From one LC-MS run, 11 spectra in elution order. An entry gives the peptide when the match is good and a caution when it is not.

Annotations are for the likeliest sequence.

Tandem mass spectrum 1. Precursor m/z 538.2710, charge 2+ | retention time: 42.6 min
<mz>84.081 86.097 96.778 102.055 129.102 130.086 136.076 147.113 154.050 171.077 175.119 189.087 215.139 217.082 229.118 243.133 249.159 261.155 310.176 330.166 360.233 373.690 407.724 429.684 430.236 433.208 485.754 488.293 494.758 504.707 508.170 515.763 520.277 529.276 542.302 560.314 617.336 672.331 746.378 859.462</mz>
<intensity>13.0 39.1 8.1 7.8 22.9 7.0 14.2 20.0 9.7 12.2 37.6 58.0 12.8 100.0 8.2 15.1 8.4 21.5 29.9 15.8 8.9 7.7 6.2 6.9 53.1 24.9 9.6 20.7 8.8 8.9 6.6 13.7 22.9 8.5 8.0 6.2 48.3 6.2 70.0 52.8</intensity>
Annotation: 86.097 Imm-L/I, 102.055 Imm-E, 175.119 y1, 189.087 a2, 215.139 int. EL-CO, 217.082 b2, 243.133 int. EL, 330.166 b3, 360.233 y2, 373.690 y5 2+, 430.236 y6 2+, 485.754 y7-H2O 2+, 488.293 y3, 494.758 y7 2+, 617.336 y4, 746.378 y5, 859.462 y6
Call: SELEEQK(cam)R
P(correct): 75%
Observed mass: 1074.527 Da

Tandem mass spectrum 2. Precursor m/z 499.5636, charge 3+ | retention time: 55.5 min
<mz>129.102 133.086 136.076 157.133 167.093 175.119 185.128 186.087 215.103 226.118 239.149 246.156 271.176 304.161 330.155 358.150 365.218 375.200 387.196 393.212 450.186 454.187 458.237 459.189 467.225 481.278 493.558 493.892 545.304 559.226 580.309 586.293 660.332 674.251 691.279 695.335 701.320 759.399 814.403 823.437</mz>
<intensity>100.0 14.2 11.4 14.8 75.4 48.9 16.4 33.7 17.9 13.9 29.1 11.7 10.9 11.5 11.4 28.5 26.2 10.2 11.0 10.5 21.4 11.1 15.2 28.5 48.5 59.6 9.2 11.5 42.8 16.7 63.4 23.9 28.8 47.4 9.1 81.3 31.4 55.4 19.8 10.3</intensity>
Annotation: 136.076 Imm-Y, 167.093 a1, 175.119 y1, 304.161 y2, 330.155 a2, 358.150 b2, 450.186 b7-H2O 2+, 454.187 b3-H2O, 459.189 b7 2+, 467.225 y3, 493.558 precursor-H2O 3+, 493.892 precursor-NH3 3+, 559.226 b4, 580.309 y4, 674.251 b5, 695.335 y5, 823.437 y6
Call: (cam)-HYNSDKDLYER
P(correct): 60%
Next best: H(cam)YNSDKDLYER [15%]
Observed mass: 1495.669 Da

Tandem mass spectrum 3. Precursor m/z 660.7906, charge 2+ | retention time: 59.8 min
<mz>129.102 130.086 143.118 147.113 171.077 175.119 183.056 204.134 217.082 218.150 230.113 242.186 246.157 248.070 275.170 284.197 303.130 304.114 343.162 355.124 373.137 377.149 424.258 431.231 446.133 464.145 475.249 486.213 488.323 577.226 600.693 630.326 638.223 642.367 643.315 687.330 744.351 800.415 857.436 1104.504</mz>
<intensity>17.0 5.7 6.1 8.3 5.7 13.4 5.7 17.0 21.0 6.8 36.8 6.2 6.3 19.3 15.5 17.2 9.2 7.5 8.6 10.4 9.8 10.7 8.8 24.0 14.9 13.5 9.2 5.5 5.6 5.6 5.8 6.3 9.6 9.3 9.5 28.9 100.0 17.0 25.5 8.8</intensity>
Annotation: 129.102 y1-H2O, 130.086 y1-NH3, 147.113 y1, 217.082 b2, 218.150 y2, 248.070 int. SC(cam), 304.114 b3, 355.124 int. DAE(cam)-H2O, 373.137 int. DAE(cam), 446.133 b4-H2O, 464.145 b4, 475.249 y4, 577.226 b5, 687.330 y6, 744.351 y7, 857.436 y8, 1104.504 y10
Call: TDSC(cam)IGPDAE(cam)AK
P(correct): 70%
Observed mass: 1319.567 Da

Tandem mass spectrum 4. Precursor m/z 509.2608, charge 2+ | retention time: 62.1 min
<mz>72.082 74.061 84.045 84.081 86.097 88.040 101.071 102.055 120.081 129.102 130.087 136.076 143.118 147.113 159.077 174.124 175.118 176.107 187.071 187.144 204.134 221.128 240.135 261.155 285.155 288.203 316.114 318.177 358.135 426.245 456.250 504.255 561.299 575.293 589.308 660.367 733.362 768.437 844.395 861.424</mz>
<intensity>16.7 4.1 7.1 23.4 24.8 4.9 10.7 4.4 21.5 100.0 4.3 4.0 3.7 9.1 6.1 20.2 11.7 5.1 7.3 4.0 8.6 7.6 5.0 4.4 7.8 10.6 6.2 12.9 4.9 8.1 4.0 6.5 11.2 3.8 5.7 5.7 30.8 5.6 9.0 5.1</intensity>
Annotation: 72.082 Imm-V, 74.061 Imm-T, 84.045 Imm-Q-NH3, 84.081 Imm-K-NH3, 101.071 Imm-Q, 129.102 a1, 130.087 y1-NH3, 147.113 y1, 159.077 int. GT, 204.134 y2, 261.155 y3, 285.155 b2, 318.177 y4, 504.255 y5, 575.293 y6, 733.362 y8, 844.395 y9-NH3, 861.424 y9
Call: (cam)-VQGTAWGGGK
P(correct): 90%
Elemental formula: C44H68N14O14; Intensity explained: 59%; Observed mass: 1016.507 Da

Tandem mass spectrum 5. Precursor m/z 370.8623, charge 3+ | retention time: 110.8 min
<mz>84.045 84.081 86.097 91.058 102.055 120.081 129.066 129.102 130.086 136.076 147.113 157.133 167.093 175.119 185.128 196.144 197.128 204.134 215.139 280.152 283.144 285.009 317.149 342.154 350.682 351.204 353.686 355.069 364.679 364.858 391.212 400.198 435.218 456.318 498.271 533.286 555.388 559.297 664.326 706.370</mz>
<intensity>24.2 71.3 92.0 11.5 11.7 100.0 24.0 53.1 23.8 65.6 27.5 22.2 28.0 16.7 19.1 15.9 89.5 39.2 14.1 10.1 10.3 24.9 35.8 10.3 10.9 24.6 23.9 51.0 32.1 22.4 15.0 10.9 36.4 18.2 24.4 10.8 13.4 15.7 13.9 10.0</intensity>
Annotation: 84.045 Imm-Q-NH3, 84.081 Imm-K-NH3, 86.097 Imm-L/I, 120.081 Imm-F, 129.102 y1-H2O, 130.086 y1-NH3, 136.076 Imm-Y, 147.113 y1, 280.152 y4 2+, 342.154 int. FH(cam), 353.686 y5 2+, 364.679 b5-H2O 2+, 364.858 precursor-H2O 3+, 400.198 b6-H2O 2+, 435.218 y6 2+, 559.297 y4, 706.370 y5
Call: QIYFH(cam)AFK
P(correct): 50%
Observed mass: 1109.565 Da

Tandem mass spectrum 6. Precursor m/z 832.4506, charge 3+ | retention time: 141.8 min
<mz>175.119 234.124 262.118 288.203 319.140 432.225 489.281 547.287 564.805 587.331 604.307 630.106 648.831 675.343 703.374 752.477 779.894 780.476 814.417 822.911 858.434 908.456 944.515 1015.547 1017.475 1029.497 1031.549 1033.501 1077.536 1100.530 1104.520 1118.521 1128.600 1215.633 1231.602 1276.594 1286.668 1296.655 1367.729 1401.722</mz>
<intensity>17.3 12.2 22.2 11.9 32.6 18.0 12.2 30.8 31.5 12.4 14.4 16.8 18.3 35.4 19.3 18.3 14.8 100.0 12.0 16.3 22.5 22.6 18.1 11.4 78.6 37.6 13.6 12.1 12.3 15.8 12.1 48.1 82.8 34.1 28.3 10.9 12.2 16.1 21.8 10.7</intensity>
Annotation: 175.119 y1, 288.203 y2, 489.281 y4, 564.805 y10 2+, 604.307 y5, 703.374 y6, 752.477 a7, 780.476 b7, 858.434 y17 2+, 944.515 y8, 1031.549 y9, 1128.600 y10, 1215.633 y11, 1286.668 y12, 1367.729 b14
Call: NRVPLTVPGSTSASPSIQVDSNLR
P(correct): 90%
Elemental formula: C105H179N33O37; Intensity explained: 43%; Observed mass: 2494.330 Da

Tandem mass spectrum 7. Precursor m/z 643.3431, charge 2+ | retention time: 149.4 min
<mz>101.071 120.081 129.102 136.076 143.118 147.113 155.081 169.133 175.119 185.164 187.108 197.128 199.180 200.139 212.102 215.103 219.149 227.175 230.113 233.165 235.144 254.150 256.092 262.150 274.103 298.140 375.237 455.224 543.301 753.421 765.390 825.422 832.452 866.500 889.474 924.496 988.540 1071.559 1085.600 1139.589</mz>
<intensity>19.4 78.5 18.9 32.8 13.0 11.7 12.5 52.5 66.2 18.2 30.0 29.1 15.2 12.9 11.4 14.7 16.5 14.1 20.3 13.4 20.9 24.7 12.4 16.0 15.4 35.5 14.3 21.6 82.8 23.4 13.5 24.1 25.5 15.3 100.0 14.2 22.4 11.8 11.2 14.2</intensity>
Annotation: 175.119 y1, 254.150 int. PVG, 256.092 int. GSE-H2O, 274.103 int. GSE, 298.140 b3, 375.237 y3, 543.301 y11 2+, 832.452 y8, 889.474 y9, 988.540 y10, 1085.600 y11
Call: T(fo)APVGGSELASLR
P(correct): 55%
Next best: (fo)-TAPVGGSELASLR [35%]
Observed mass: 1284.672 Da

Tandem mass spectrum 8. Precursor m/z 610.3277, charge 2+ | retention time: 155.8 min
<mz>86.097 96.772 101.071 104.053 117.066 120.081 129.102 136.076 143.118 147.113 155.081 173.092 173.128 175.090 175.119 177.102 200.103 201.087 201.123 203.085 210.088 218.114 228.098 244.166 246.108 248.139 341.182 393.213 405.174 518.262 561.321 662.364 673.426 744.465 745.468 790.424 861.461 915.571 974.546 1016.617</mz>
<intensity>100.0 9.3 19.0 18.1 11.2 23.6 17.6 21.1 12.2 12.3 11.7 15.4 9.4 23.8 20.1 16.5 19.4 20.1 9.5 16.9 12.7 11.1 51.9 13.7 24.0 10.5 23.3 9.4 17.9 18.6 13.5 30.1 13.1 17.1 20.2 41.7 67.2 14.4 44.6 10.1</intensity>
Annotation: 86.097 Imm-L/I, 101.071 Imm-Q, 104.053 Imm-M, 117.066 a1, 175.090 int. MA-CO, 175.119 y1, 200.103 int. AQ, 203.085 int. MA, 218.114 a2, 228.098 b2-H2O, 246.108 b2, 341.182 b3-H2O, 561.321 y5, 662.364 y6, 790.424 y7, 861.461 y8, 974.546 y9
Call: (cam)-STLAQTMAALR
P(correct): 65%
Observed mass: 1218.641 Da

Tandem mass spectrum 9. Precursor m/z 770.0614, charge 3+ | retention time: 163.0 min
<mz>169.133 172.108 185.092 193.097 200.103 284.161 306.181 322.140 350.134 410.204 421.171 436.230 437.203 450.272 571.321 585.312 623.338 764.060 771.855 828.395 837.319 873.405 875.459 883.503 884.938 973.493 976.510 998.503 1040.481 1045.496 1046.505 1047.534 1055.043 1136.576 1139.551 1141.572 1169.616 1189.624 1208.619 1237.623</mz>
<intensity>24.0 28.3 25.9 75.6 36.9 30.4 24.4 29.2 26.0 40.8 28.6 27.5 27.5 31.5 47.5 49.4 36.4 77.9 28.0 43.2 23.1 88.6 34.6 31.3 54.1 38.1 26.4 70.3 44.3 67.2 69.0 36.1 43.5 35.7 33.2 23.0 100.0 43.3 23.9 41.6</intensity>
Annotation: 322.140 int. TYG, 436.230 b5, 585.312 y10 2+, 764.060 precursor-H2O 3+, 973.493 y8, 1040.481 b10, 1139.551 b11, 1169.616 y10
Call: HGGAIPE(cam)TYGVPVEEIQEGIR
P(correct): 30%
Observed mass: 2307.162 Da

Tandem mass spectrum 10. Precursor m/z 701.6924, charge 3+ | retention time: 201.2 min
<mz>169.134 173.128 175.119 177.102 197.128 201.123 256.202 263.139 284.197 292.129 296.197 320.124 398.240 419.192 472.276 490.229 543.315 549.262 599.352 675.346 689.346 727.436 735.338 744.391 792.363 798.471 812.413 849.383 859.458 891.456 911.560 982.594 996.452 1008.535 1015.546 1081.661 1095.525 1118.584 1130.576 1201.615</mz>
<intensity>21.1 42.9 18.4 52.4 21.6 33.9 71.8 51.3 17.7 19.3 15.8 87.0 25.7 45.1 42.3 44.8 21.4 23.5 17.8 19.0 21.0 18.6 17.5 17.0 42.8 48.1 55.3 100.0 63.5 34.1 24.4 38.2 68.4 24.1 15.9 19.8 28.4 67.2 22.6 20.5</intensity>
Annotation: 175.119 y1, 296.197 int. VPV, 549.262 y5, 735.338 y6, 792.363 y7, 812.413 b7, 849.383 y8, 891.456 b8-H2O, 996.452 y9, 1008.535 b9, 1095.525 y10
Call: LIDQDQVPVVFGGWTS(fo)ASR
P(correct): 15%
Next best: LIDQDQVPVVFGGWTSAS(fo)R [15%]; LIDQDQVPVVFGGWT(fo)SASR [10%]
Observed mass: 2102.055 Da

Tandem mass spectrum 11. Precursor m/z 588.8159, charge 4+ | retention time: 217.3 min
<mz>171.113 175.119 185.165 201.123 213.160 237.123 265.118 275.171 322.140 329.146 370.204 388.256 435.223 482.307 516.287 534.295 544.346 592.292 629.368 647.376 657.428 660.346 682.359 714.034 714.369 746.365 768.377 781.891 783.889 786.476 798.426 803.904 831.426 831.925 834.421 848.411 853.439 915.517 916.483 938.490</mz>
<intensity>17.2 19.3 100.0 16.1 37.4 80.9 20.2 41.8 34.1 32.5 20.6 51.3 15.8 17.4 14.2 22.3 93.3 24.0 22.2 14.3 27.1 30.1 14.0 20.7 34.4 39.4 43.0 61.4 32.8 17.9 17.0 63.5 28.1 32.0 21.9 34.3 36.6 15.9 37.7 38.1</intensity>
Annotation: 171.113 int. GI, 185.165 a2, 201.123 y2-NH3, 213.160 b2, 237.123 int. TY-CO, 265.118 int. TY, 275.171 y3, 322.140 int. TYG, 388.256 y4, 435.223 int. TYGI, 516.287 b5-H2O, 534.295 b5, 544.346 y6, 629.368 b6-H2O, 647.376 b6, 657.428 y7, 682.359 y13 2+, 786.476 y8, 803.904 y16 2+, 853.439 y17 2+, 938.490 y19 2+
Call: LVTYGIVAGDVTPIEEIGVIGAK, carrying a calcium ion in place of two protons (+37.947 Da) at an undetermined site
P(correct): 90%
Observed mass: 2351.234 Da

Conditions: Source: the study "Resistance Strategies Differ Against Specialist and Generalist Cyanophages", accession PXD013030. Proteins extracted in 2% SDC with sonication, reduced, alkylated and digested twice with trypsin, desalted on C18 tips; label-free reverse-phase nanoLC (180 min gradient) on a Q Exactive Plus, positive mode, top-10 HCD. The sample: organism: Synechococcus; treatment: cyanophage infection. Cleaved with trypsin. The technique used to fragment the peptides was HCD.